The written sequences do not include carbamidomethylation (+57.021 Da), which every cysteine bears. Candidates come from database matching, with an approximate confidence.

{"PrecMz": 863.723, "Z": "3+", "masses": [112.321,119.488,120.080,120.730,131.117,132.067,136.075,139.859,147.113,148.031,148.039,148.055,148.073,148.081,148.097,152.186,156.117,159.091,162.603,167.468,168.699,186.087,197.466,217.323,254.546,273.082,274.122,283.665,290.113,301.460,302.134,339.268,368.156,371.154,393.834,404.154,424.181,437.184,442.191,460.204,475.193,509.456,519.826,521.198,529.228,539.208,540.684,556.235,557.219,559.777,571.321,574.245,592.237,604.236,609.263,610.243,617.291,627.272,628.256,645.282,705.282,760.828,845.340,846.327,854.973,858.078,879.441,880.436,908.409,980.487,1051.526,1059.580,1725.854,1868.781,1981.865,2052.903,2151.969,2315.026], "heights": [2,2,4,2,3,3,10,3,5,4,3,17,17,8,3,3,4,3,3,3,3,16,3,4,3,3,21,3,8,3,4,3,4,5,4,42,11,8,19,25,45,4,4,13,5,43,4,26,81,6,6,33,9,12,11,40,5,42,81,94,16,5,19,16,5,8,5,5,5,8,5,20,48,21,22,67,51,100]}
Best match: unknown
Neutral mass: 2588.147 Da

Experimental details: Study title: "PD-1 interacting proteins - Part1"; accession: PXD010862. This one is from Mus musculus. The study identifies proteins interacting with the coinhibitory receptor PD-1 in primary mouse CD4+ effector T cells by affinity purification of endogenously Twin-Strep-tagged PD-1 followed by mass spectrometry. Cells from PD-1-OST knock-in mice and from wild-type control mice were left unstimulated or treated with pervanadate for 2, 5 or 15 min, in three independent biological replicates. The sample: material: CD4+ effector T cells; extract: Strep-Tactin affinity purification of PD-1 complexes. The enzyme used for digestion was trypsin. The spectra were recorded on Orbitrap Fusion Lumos. Where isotope peaks gave a fragment's charge, it was converted to its singly charged m/z.